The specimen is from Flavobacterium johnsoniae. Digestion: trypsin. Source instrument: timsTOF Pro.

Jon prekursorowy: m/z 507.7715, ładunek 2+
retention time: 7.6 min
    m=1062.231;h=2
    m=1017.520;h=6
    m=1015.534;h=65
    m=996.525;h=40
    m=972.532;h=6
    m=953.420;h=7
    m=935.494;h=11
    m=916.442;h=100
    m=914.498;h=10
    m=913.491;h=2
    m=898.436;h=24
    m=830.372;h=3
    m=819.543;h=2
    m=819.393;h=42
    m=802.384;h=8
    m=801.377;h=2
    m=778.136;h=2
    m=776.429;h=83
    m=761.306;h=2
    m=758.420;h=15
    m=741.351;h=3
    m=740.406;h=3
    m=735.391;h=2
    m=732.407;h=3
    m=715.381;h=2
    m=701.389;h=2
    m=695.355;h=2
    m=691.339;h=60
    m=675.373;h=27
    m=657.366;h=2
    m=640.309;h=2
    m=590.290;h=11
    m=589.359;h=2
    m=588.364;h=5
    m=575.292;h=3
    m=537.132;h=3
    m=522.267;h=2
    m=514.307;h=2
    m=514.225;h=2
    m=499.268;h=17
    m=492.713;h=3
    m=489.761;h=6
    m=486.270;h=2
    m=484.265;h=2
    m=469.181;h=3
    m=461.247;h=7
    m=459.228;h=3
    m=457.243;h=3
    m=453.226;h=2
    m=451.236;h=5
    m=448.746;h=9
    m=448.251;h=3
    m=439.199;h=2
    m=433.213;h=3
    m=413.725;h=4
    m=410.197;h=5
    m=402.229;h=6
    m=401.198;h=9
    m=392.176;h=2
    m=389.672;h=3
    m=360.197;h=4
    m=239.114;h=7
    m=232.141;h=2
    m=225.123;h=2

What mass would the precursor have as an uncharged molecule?
It comes to 1013.528 Da, via (m/z − 1.00728) × 2.

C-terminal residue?
It is arginine (R).

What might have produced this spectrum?
THTSSVQVR
Reliability: 99%

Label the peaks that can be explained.
b2 239.114, y8 2+ 457.243, b5 514.225, y6-H2O 657.366, y6 675.373, b7 741.351, y7-H2O 758.420, y7 776.429, y8 913.491

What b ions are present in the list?
b2, b5 and b7.